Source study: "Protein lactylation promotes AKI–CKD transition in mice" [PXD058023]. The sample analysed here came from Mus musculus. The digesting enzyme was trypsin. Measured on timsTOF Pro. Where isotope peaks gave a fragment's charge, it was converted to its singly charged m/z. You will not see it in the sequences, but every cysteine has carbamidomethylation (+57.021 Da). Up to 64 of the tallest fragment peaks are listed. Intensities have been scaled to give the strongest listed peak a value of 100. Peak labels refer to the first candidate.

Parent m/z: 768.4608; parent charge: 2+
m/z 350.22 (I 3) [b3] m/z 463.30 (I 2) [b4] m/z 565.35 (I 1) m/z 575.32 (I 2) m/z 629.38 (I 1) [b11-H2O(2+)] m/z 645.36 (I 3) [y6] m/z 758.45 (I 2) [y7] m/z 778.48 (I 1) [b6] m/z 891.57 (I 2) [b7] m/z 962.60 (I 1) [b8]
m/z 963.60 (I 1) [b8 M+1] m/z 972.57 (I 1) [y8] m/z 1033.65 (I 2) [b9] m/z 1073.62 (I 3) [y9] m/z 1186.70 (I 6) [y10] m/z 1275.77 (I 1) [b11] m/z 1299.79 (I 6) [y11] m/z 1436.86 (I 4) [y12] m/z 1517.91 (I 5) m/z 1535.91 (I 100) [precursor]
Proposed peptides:
- VHILTK(+86.04)LAAELNK, 0.90
Mods: hydroxyisobutyrylation on K6 | Formula: C70H122N18O20 | Monoisotopic mass: 1534.9083 Da | Backbone bonds with an ion: 10 of 12 | Protein match: Propionyl-CoA carboxylase alpha chain, mitochondrial (Pcca, Q91ZA3) | Protein positions: 632-644 | Organism: Mus musculus | Measured neutral mass: 1534.907 Da